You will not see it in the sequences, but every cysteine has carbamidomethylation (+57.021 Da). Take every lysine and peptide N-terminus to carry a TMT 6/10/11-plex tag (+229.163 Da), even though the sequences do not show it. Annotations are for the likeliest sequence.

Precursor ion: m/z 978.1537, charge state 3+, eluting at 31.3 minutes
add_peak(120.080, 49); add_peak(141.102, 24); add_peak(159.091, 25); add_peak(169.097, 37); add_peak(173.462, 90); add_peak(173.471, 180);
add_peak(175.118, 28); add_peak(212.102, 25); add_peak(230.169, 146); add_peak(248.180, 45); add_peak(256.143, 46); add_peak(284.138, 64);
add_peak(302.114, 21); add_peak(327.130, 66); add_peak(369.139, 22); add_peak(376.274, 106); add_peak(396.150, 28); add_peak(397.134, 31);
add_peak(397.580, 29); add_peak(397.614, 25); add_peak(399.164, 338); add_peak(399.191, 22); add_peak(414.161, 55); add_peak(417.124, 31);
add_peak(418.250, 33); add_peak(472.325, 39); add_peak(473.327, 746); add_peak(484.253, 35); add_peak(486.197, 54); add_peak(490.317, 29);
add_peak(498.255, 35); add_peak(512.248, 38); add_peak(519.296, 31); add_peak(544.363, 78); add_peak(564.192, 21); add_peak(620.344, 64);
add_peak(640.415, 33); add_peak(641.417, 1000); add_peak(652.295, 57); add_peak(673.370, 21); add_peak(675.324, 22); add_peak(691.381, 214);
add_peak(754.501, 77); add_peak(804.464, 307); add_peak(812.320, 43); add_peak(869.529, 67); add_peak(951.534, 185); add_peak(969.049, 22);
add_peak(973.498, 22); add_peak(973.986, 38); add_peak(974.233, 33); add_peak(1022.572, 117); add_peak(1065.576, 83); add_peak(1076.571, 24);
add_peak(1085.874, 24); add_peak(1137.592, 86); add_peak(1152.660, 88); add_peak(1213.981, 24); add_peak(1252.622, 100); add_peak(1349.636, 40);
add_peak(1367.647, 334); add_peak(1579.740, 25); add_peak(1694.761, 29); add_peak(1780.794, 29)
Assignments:
376.274 y1+ +K
473.327 y2+ +P
544.363 y3+ +A
641.417 y4+ +P
754.501 y5+ +I
869.529 y6+ +D
1152.660 y8+ +PW
418.250 b2+ +ST
519.296 b3+ +T
620.344 b4+ +T
691.381 b5+ +A
804.464 b6+ +L
951.534 b7+ +F
1022.572 b8+ +A
1137.592 b9+ +D
1252.622 b10+ +D
1367.647 b11+ +D
1780.794 b15+
673.370 b5-H2O+
1349.636 b11-H2O+
141.102 internal PA-CO
169.097 internal PA
212.102 internal PN
256.143 internal PW-CO
284.138 internal PW
302.114 internal WD
327.130 internal DPN
399.164 internal PWD
414.161 internal PNDS
417.124 internal ADDD
486.197 internal DSPW
512.248 internal PWDI
120.080 Imm-F
159.091 Imm-W
230.169 whole tag
First choice: STTTALFADDDPNDSPWDIPAPK (near certain)
Chemical formula: C125[13C]8H200N28[15N]2O44; Monoisotopic mass: 2931.4544 Da; Mass error: -5.1 ppm; Matched intensity: 81%; Backbone bonds with an ion: 17 of 22; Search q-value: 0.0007; Protein's organism: Chaetomium thermophilum; Precursor neutral mass: 2931.439 Da; Residues whose order the peaks leave open: S1-T2, P12-S15, P16-W17

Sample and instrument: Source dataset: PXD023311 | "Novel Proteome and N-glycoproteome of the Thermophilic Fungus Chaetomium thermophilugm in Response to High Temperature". Source organism: Thermochaetoides thermophila. Sample conditions: strain: CGMCC 3.17990; material: mycelium; medium: CCM medium; time: 3 days growth; temperature: 30, 50 and 55 °C mixed in one TMT set; fraction: 10. Protein cleavage by trypsin. Mass spectrometer Q Exactive Plus, fragmentation HCD.